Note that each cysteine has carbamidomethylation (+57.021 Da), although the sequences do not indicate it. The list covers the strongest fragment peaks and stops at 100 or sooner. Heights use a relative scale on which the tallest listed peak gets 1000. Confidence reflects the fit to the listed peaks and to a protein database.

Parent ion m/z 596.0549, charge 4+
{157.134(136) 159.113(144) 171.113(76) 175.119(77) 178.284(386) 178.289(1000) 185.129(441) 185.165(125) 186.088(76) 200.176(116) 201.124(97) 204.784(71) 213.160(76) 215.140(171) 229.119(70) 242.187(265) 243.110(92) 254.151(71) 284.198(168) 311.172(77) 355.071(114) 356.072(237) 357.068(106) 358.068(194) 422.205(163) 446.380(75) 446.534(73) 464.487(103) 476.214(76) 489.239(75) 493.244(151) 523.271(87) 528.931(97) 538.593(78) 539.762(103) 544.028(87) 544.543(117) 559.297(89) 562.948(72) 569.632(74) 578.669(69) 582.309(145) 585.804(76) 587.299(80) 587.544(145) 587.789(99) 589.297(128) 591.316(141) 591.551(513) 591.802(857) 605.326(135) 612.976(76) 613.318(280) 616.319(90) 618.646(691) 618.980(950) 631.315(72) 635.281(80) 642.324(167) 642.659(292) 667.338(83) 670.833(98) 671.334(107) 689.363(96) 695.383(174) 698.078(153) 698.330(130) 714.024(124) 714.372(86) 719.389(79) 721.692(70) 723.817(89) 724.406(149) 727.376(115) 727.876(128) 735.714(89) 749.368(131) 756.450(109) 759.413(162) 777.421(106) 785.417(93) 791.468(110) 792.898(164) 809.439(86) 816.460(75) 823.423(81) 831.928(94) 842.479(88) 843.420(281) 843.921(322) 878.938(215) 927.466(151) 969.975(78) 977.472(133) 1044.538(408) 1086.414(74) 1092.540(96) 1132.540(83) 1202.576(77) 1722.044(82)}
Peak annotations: y1 at 175.12, b2 at 243.11, y12+++ at 528.93, prec-H2O++++ at 591.55, prec-NH3++++ at 591.80, y9++ at 613.32, y15+++ at 618.65, y15+++ 13C at 618.98, y16+++ at 642.32, y16+++ 13C at 642.66, y10++ at 670.83, y10++ 13C at 671.33, y11++ at 727.38, y11++ 13C at 727.88, y12++ at 792.90, y13++ at 843.42, y13++ 13C at 843.92, y14++ at 878.94, y15++ at 927.47
Interpretation: QNLTAPATMIDWRPVVHEM(+15.99)R 0.90; or QNLTAPATM(+15.99)IDWRPVVHEMR 0.05
These differ only in where the modification sits.
Modifications: oxidation on M19; Formula: C103H165N31O30S2; Matched intensity: 35%; Backbone bonds with an ion: 10 of 19; Protein: Xaa-Pro aminopeptidase (pepP, P15034); Residues: 155-174; Observed mass: 2380.190 Da

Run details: Taxonomy: Escherichia coli. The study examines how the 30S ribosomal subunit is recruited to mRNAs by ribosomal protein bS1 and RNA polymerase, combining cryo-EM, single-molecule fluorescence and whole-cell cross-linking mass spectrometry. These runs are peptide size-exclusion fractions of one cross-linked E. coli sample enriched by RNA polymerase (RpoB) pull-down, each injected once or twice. Sample conditions: fraction: peptide SEC fraction 8. Proteolytic enzyme: trypsin. Which instrument and fragmentation? Orbitrap Fusion Lumos and HCD.